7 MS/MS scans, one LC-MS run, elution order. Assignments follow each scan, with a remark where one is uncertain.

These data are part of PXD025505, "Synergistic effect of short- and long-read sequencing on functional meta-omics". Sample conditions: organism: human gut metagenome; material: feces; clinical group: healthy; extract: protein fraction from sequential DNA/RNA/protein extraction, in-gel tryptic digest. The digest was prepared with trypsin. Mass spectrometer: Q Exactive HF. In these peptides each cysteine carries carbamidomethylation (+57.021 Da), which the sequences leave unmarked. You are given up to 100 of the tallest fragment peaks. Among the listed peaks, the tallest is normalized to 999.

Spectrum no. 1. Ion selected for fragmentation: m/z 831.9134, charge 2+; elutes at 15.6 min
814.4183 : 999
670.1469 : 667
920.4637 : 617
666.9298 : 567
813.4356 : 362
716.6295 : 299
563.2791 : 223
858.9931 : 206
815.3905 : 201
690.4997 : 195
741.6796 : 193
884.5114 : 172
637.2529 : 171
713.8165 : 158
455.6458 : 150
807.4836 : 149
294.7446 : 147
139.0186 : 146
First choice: none found

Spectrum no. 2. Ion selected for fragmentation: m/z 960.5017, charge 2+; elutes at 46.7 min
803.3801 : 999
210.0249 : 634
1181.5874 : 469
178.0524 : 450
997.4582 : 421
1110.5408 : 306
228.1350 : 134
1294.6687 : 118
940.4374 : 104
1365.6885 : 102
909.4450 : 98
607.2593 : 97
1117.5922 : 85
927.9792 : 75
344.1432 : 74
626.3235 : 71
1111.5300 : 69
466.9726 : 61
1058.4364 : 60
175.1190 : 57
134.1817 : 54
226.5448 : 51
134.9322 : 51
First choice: LNVNGGAIAIGHPVGASGCR (0.99)
PTMs: only the fixed ones
Matched intensity: 64%
Order not fixed by the main ion series: L1-N2, V3-G6, P13-V14, G15-C19
Identified fragments: 175.1190: y1 | 228.1350: b2 | 607.2593: y6 | 626.3235: b7 | 803.3801: y8 | 940.4374: y9 | 997.4582: y10 | 1110.5408: y11 | 1117.5922: b12 | 1181.5874: y12 | 1294.6687: y13 | 1365.6885: y14

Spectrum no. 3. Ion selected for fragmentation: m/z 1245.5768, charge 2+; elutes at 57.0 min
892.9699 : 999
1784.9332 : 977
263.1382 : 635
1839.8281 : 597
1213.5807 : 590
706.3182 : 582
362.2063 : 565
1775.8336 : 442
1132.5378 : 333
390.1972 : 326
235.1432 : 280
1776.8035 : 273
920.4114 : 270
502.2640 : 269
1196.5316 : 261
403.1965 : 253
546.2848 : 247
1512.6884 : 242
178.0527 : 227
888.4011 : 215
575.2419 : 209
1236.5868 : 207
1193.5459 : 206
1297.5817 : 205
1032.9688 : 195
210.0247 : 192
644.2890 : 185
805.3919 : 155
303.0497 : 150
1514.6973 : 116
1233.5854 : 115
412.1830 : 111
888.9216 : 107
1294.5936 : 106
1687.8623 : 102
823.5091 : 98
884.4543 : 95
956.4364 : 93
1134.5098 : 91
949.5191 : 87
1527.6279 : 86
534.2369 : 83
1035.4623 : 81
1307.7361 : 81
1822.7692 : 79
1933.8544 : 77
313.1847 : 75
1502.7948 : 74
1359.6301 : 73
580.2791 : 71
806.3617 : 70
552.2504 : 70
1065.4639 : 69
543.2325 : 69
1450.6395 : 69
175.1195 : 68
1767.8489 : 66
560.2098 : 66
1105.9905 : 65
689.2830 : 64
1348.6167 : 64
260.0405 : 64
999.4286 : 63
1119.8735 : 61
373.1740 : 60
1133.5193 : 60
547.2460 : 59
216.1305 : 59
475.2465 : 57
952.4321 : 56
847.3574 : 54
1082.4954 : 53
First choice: YVVMSAPSKDDTPM(ox)FVCGVNEK (0.99)
PTMs: oxidation on M14
Matched intensity: 41%
Order not fixed by the main ion series: Y1-V2, M4-S5, P7-K9, P13-F15, G18-V19, N20-K22
Identified fragments: 235.1432: a2 | 263.1382: b2 | 313.1847: internal-PSK | 362.2063: b3 | 373.1740: y3-NH3 | 390.1972: y3 | 546.2848: y5 | 580.2791: b5 | 644.2890: internal-PSKDDT | 689.2830: y6-NH3 | 706.3182: y6 | 805.3919: y7 | 920.4114: y16^2 | 1105.9905: y20-NH3^2 | 1132.5378: y10-CH4SO | 1193.5459: b11 | 1196.5316: y10 | 1233.5854: y11-CH4SO | 1294.5936: b12 | 1297.5817: y11 | 1348.6167: y12-CH4SO | 1527.6279: y13 | 1822.7692: y16-NH3 | 1839.8281: y16

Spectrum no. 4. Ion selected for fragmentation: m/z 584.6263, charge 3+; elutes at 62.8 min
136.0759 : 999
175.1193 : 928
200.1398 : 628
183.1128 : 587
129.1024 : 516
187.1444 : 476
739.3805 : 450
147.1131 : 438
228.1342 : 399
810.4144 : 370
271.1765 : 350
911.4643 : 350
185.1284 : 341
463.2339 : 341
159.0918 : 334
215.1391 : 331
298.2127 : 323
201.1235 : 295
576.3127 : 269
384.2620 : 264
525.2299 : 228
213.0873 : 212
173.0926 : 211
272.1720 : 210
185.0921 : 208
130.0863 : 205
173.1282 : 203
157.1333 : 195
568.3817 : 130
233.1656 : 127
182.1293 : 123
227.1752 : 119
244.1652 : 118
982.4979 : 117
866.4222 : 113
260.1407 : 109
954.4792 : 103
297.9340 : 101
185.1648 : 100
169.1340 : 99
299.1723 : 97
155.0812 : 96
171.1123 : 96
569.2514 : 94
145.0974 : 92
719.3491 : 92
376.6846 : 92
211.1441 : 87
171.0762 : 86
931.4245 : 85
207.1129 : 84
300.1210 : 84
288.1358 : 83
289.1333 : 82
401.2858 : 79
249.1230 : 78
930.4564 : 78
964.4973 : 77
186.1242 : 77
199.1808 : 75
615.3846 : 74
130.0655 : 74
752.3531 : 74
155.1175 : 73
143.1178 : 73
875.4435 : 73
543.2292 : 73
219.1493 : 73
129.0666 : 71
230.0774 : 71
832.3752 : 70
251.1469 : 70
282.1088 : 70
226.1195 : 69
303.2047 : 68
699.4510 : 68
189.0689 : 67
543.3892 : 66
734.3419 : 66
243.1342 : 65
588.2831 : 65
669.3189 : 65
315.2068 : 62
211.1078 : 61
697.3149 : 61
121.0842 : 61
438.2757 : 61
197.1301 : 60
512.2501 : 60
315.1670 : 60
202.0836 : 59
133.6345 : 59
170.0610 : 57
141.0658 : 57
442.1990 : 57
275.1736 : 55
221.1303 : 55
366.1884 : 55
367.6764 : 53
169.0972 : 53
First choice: QVPDSAATATAYLCGVK (0.98)
PTMs: only the fixed ones
Matched intensity: 35%
Order not fixed by the main ion series: Q1-V2, P3-A7, G15-V16
Identified fragments: 129.1024: y1-H2O | 130.0863: y1-NH3 | 136.0759: imm. Y | 147.1131: y1 | 200.1398: a2 | 211.1078: b2-NH3 | 228.1342: b2 | 282.1088: internal-PDS-H2O | 300.1210: internal-PDS | 303.2047: y3 | 315.1670: internal-AATA | 463.2339: y4 | 576.3127: y5 | 669.3189: b7 | 739.3805: y6 | 752.3531: b8-H2O | 810.4144: y7 | 911.4643: y8 | 964.4973: y9-H2O | 982.4979: y9

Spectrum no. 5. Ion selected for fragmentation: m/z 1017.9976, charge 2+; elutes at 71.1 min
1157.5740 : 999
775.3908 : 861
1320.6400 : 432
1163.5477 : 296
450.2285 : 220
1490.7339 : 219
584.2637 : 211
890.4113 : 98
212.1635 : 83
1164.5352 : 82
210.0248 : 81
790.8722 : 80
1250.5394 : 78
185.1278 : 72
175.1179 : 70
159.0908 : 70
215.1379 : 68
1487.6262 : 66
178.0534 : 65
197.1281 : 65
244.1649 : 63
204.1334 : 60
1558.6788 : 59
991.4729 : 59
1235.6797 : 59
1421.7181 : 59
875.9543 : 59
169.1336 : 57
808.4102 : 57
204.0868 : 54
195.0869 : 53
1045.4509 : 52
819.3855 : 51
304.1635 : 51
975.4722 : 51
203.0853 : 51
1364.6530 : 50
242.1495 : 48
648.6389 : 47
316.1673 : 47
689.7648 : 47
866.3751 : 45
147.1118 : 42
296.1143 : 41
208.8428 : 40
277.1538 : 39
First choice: EISSQGIYPAVDPLDSTSR (0.90)
PTMs: none
Matched intensity: 59%
Order not fixed by the main ion series: E1-Q5, G6-I7, A10-V11, P13-D15, S16-S18
Identified fragments: 175.1179: y1 | 215.1379: a2 | 277.1538: internal-IY | 450.2285: y4 | 584.2637: b6-H2O | 775.3908: y7 | 890.4113: y8 | 975.4722: b9 | 1157.5740: y11 | 1320.6400: y12 | 1490.7339: y14

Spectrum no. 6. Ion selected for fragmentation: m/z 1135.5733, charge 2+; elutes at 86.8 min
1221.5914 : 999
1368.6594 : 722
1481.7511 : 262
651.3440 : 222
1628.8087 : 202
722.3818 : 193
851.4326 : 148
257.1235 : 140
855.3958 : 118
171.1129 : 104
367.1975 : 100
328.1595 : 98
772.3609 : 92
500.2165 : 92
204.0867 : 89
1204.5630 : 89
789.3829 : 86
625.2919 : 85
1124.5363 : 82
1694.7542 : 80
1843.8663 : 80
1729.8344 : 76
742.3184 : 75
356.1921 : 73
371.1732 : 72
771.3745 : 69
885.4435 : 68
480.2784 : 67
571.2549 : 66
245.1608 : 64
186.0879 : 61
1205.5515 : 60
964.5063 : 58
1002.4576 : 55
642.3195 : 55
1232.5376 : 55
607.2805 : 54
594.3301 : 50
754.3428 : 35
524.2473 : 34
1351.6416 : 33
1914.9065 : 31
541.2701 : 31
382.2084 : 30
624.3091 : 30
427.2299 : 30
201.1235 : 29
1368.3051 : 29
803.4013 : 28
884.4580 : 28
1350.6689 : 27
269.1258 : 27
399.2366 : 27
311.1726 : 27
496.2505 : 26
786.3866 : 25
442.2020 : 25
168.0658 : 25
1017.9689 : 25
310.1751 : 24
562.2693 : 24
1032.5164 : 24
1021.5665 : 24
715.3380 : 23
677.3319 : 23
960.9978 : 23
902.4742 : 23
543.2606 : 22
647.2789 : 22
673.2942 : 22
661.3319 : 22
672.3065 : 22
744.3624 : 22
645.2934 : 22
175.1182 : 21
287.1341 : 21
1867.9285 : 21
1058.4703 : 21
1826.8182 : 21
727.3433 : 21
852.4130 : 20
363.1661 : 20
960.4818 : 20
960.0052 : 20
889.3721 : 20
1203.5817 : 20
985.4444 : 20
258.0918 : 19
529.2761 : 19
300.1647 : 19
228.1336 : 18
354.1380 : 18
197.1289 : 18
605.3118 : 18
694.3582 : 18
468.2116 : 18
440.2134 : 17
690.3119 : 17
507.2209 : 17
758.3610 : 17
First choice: VAGQANTFIFPCIEAGNIGYK (0.99)
PTMs: only the fixed ones
Matched intensity: 72%
Order not fixed by the main ion series: V1-A2, Y20-K21
Identified fragments: 171.1129: b2 | 186.0879: internal-GQ | 228.1336: b3 | 257.1235: internal-AGQ | 258.0918: internal-PC | 269.1258: internal-ANT-H2O | 287.1341: internal-ANT | 310.1751: y2 | 328.1595: internal-AGQA | 356.1921: b4 | 363.1661: internal-NTF | 367.1975: y3 | 371.1732: internal-PCI | 399.2366: a5 | 427.2299: b5 | 480.2784: y4 | 500.2165: internal-PCIE | 524.2473: b6-NH3 | 541.2701: b6 | 571.2549: internal-PCIEA | 594.3301: y5 | 624.3091: b7-H2O | 625.2919: b7-NH3 | 642.3195: b7 | 651.3440: y6 | 722.3818: y7 | 771.3745: b8-H2O | 772.3609: b8-NH3 | 789.3829: b8 | 851.4326: y8 | 884.4580: b9-H2O | 885.4435: b9-NH3 | 902.4742: b9 | 964.5063: y9 | 1032.5164: b10-NH3 | 1124.5363: y10 | 1203.5817: y11-H2O | 1204.5630: y11-NH3 | 1221.5914: y11 | 1351.6416: y12-NH3 | 1368.6594: y12 | 1481.7511: y13 | 1628.8087: y14

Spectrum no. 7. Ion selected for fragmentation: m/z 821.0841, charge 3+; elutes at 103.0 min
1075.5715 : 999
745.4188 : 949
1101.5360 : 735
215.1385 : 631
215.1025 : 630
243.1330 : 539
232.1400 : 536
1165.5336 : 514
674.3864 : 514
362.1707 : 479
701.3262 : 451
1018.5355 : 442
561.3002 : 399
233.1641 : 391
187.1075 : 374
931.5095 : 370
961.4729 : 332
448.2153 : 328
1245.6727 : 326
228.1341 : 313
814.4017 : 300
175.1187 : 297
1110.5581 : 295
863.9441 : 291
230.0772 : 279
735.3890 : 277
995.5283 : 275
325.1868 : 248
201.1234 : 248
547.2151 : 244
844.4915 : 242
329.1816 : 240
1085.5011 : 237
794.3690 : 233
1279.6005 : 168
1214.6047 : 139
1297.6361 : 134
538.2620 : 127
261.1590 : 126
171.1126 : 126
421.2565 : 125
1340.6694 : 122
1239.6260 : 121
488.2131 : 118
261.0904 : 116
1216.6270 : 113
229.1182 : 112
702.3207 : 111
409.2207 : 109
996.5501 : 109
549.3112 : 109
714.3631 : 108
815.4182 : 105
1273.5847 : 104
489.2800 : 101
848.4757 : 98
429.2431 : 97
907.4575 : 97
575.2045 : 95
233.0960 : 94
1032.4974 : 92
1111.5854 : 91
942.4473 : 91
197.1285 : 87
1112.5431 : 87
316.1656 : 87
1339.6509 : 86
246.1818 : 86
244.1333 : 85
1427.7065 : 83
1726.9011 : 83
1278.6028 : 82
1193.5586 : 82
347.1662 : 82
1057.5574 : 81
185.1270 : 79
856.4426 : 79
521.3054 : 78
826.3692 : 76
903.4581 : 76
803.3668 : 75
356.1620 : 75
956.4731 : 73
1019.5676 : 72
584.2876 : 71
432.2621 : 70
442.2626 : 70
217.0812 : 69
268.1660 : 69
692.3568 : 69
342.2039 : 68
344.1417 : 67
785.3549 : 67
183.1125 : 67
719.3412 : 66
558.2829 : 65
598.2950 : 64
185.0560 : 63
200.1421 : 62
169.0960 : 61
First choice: EMLNPTSAIAGMGLGSSVALITDGR (0.99)
PTMs: none
Matched intensity: 35%
Order not fixed by the main ion series: E1-M2, L3-N4, P5-M12
Identified fragments: 175.1187: y1 | 228.1341: internal-GLG | 232.1400: y2 | 233.0960: a2 | 261.0904: b2 | 325.1868: internal-LNP | 329.1816: y6-NH3^2 | 347.1662: y3 | 356.1620: b3-H2O | 448.2153: y4 | 488.2131: b4 | 561.3002: y5 | 674.3864: y6 | 745.4188: y7 | 815.4182: p-NH3^3 | 826.3692: b8-H2O | 844.4915: y8 | 931.5095: y9 | 1018.5355: y10 | 1057.5574: y11-H2O | 1075.5715: y11 | 1245.6727: y13 | 1273.5847: b13